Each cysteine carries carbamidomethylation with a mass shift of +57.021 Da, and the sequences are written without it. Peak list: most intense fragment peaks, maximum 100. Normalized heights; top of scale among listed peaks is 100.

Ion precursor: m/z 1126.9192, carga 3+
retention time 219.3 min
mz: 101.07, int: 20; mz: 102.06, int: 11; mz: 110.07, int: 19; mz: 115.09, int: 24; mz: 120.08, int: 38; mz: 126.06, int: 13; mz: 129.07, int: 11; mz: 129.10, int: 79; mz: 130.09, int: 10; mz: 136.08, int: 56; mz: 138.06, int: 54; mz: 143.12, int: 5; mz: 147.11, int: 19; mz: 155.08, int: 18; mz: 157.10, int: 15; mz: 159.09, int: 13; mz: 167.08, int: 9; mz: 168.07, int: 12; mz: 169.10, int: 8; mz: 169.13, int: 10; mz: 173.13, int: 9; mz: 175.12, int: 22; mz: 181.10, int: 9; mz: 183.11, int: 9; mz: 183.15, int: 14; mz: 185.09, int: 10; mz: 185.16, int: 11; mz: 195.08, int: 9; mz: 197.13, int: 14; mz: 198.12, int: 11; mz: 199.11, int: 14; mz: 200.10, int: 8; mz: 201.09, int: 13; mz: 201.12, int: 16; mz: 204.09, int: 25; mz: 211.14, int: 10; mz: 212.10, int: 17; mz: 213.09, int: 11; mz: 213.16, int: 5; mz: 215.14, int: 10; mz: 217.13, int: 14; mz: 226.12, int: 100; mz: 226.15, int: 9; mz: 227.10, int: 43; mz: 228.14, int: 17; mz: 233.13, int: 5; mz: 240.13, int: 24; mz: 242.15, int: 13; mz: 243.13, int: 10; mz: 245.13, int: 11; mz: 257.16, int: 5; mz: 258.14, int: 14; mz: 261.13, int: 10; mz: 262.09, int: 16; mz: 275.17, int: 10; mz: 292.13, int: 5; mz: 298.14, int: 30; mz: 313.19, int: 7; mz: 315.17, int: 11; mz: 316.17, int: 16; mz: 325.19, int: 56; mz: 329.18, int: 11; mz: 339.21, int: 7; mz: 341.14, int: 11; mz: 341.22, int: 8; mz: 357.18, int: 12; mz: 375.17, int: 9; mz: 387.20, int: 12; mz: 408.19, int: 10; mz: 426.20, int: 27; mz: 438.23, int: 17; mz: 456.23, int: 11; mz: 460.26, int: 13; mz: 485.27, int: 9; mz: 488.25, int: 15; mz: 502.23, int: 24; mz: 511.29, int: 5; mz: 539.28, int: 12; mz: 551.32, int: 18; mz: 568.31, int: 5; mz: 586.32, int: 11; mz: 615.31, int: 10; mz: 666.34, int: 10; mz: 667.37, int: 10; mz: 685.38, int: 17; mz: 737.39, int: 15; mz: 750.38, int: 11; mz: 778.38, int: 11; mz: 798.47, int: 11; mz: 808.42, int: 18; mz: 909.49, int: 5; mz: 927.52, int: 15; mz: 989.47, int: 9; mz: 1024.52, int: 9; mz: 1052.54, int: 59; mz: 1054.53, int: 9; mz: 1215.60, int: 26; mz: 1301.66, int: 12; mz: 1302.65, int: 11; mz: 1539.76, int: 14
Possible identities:
1. GVAEKTVLELM(ox)NPEAQLPQVYPFAADLYQK | confident
Molecular formula: C154H240N36O47S
Monoisotopic mass: 3377.7217 Da
Bond coverage: 19 of 29
Observed mass: 3377.736 Da
Order taken from the database: G1-V2, L10-N12, P13-L17, P18-V20, P22-F23
Fragment matches:
| m/z | ion |
|---|---|
| 101.07 | immonium Q |
| 102.06 | immonium E |
| 120.08 | immonium F |
| 129.10 | a2 |
| 130.09 | y1-NH3 |
| 136.08 | immonium Y |
| 147.11 | y1 |
| 157.10 | b2 |
| 228.14 | b3 |
| 243.13 | b5²⁺ |
| 257.16 | y2-H2O |
| 258.14 | y2-NH3 |
| 275.17 | y2 |
| 298.14 | internal PEA |
| 313.19 | internal AQL |
| 316.17 | internal PFA |
| 325.19 | internal PQV |
| 329.18 | a4 |
| 341.14 | internal NPE |
| 357.18 | b4 |
| 375.17 | internal LM(ox)N |
| 387.20 | internal PFAA |
| 408.19 | internal YPF |
| 426.20 | internal PEAQ |
| 438.23 | y3 |
| 485.27 | b5 |
| 488.25 | internal PQVY |
| 502.23 | internal PFAAD |
| 539.28 | internal PEAQL |
| 551.32 | y4 |
| 568.31 | b6-H2O |
| 586.32 | b6 |
| 615.31 | internal PFAADL |
| 666.34 | y5 |
| 667.37 | b7-H2O |
| 685.38 | b7 |
| 737.39 | y6 |
| 798.47 | b8 |
| 808.42 | y7 |
| 909.49 | b9-H2O |
| 927.52 | b9 |
| 1024.52 | b19-NH3²⁺ |
| 1052.54 | y9 |
| 1215.60 | y10 |
| 1301.66 | b12 |
| 1539.76 | y13 |

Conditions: The specimen is from Homo sapiens. Sample details: material: primary fibroblasts; treatment: untreated control; extract: cytoplasmic fraction; method: LC-MS/MS data-dependent, Q Exactive, label-free. The proteins were cleaved with trypsin. Fragmentation: HCD.